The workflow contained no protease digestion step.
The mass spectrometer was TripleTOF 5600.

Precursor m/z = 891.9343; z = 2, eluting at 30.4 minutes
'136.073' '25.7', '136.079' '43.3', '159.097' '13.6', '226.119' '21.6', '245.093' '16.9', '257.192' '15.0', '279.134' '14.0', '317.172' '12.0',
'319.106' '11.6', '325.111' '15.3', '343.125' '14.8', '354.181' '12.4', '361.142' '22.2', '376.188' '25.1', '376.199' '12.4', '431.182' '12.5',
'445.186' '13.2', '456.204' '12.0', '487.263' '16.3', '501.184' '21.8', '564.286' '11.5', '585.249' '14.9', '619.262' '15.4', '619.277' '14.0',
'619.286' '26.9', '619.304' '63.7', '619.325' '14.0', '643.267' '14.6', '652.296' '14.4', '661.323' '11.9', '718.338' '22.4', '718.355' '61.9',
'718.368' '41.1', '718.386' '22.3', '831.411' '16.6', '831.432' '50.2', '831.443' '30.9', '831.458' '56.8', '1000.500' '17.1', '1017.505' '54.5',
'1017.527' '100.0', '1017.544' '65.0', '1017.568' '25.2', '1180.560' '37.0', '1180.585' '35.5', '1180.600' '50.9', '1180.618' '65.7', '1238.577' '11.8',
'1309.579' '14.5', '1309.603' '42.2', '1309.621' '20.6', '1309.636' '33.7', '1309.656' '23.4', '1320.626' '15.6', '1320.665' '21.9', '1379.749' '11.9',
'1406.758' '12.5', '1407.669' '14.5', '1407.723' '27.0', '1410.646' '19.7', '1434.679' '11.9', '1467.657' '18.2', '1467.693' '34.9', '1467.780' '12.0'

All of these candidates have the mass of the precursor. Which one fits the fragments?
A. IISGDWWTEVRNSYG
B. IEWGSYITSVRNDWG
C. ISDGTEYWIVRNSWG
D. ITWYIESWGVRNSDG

Answer: C

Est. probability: 99%
Interpreted peaks: imm(Y) at 136.073; y4-H2O at 445.186; b5-H2O at 456.204; b6-H2O at 585.249; y5 at 619.286; b11-NH3^2 at 652.296; y6 at 718.368; y7 at 831.443; y8-NH3 at 1000.500; y8 at 1017.527; y9 at 1180.585; y10 at 1309.636; b11 at 1320.665; y11 at 1410.646; b12 at 1434.679; y12 at 1467.693